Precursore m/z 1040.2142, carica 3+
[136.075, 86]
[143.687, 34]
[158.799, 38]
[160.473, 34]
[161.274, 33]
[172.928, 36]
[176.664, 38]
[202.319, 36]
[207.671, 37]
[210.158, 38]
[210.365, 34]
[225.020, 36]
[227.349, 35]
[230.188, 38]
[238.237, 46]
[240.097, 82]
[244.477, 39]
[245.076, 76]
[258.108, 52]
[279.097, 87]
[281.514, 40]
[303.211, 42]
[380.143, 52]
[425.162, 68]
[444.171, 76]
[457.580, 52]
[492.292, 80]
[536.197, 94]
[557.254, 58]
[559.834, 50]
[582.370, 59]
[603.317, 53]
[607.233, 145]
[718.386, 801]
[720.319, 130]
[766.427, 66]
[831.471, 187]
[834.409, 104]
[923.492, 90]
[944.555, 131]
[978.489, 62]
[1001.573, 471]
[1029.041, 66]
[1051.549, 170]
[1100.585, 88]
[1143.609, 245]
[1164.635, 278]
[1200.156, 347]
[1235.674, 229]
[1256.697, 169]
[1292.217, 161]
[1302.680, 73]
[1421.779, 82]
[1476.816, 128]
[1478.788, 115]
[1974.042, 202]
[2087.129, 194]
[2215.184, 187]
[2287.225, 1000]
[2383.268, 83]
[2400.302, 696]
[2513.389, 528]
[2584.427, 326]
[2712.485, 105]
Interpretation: YDEQALLAQIRPEDLQAYGLIPEFIGR (99%)
Mods: none
Elemental formula: C142H220N36O43
Calculated mass: 3117.6135 Da
Precursor mass error: +2.3 ppm
Matched intensity: 50%
Cleavages seen: 16 of 26
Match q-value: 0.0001
Protein: ATP-dependent Clp protease ATP-binding subunit ClpX (clpX, P63789)
Location: 275-301
Taxon: Staphylococcus aureus
Precursor neutral mass: 3117.621 Da
Order taken from the database: Y1-D2, E3-Q4, R11-D14, L15-Q16, P22-E23, F24-R27
Matched peaks:
* 136.075 = imm Y
* 240.097 = int(EQ-H2O)
* 245.076 = int(DE)
* 258.108 = int(EQ)
* 279.097 = b2
* 380.143 = a3
* 444.171 = int(DEQA)
* 492.292 = y4
* 536.197 = b4
* 607.233 = b5
* 718.386 = y6
* 720.319 = b6
* 831.471 = y7
* 944.555 = y8
* 1001.573 = y9
* 1143.609 = y20++
* 1164.635 = y10
* 1200.156 = y21++
* 1235.674 = y11
* 1256.697 = y22++
* 1292.217 = y23++
* 1476.816 = y13
* 1974.042 = y17
* 2087.129 = y18
* 2215.184 = y19

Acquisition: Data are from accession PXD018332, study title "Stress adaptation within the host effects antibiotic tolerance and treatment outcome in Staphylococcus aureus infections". Sample from Staphylococcus aureus. Insoluble protein fraction digested with trypsin by microwave-assisted digestion (60°C, 30 min), dried, dissolved in 0.1% formic acid; nanoAcquity UPLC coupled to Q Exactive, HCD fragmentation. Experimental condition: extract: insoluble protein fraction, trypsin digest. enzyme=trypsin. Measurements were performed with Q Exactive as the instrument.